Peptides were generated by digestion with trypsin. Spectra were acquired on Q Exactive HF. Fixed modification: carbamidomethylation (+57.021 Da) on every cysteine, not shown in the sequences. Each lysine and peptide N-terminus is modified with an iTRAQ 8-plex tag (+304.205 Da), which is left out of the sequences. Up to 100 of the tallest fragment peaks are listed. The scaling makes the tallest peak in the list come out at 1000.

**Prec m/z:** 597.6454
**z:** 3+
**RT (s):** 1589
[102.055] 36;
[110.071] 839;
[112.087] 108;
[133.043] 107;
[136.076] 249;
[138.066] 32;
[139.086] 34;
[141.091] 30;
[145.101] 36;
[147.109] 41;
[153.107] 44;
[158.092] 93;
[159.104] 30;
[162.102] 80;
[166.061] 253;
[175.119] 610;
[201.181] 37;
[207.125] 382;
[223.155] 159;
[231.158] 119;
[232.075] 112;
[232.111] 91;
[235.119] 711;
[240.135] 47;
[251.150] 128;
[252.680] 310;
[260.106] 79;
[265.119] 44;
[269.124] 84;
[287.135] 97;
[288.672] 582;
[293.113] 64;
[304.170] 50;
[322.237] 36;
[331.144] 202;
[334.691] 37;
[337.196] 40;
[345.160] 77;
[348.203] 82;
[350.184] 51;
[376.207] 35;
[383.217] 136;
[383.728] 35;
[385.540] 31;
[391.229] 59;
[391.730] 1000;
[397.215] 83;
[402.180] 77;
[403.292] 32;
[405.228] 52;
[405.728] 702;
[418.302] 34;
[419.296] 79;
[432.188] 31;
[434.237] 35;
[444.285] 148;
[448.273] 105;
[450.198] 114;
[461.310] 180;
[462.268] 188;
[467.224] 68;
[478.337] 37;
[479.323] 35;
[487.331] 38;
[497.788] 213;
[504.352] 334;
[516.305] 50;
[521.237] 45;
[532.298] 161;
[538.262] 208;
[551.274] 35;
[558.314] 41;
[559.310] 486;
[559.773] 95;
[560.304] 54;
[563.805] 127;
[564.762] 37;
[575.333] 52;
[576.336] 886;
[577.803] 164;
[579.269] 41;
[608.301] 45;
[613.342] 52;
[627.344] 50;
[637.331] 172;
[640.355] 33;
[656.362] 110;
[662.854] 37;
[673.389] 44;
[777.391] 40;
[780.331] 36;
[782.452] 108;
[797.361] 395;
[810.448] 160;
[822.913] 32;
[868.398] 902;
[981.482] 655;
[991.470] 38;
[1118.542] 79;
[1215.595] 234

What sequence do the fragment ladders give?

The 3+ precursor ion, m/z 597.6454, has neutral mass 1789.914 Da.

Starting from water plus a proton (19.018), the y series reads from the C-terminus:
y1 175.119: +156.101 = R
y3 467.224: +292.105 = possibly E + Y (order not shown)
y4 538.262: +71.038 = A
y5 637.331: +99.069 = V
y6 797.361: +160.030 = C(+57.02)
y7 868.398: +71.037 = A
y8 981.482: +113.084 = L/I
y9 1118.542: +137.060 = H
y10 1215.595: +97.053 = P
What is left from the last y ion to MH+: 575.33 = possibly D + R, after taking off the terminal +304.21 (order not shown)

The b series goes from the N-terminus, and its starting value is a proton (1.007):
b1 461.310: +460.303 = R with the terminal +304.21
b2 576.336: +115.026 = D
b3 673.389: +97.053 = P
b4 810.448: +137.059 = H

Sequence with mass gaps: RDPHLACVA<292.105>R. Mass does not tell L from I, so L stands for either.

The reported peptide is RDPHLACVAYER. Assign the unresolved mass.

- YE: calculated 292.106, observed 292.105
The peptide's calculated mass is 1789.920 Da.

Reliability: 99%
What each peak is: 102.06 imm E, 110.07 imm H, 112.09 imm R-NH3, 133.04 imm C(cam), 136.08 imm Y, 158.09 y1-NH3, 175.12 y1, 207.13 int. PH-CO, 223.16 int. HL-CO, 231.16 b1++, 232.08 int. AC, 232.11 int. CV-CO, 235.12 int. PH, 251.15 int. HL, 260.11 int. CV, 265.12 int. YE-CO, 287.14 y2-NH3, 288.67 b2++, 293.11 int. YE, 331.14 int. ACV, 337.20 b3++, 345.16 int. LAC, 348.20 int. PHL, 397.22 b4-NH3++, 402.18 int. ACVA, 405.73 b4++, 450.20 y3-NH3, 461.31 b1, 462.27 b5++, 467.22 y3, 497.79 b6++, 521.24 y4-NH3, 538.26 y4, 559.31 b2-NH3, 559.77 y9++, 576.34 b2, 577.80 b7++, 579.27 int. PHLAC, 608.30 y10++, 627.34 b8++, 637.33 y5, 656.36 b3-NH3, 662.85 b9++, 673.39 b3, 780.33 y6-NH3, 782.45 a4, 797.36 y6, 810.45 b4, 868.40 y7, 981.48 y8, 1118.54 y9, 1215.60 y10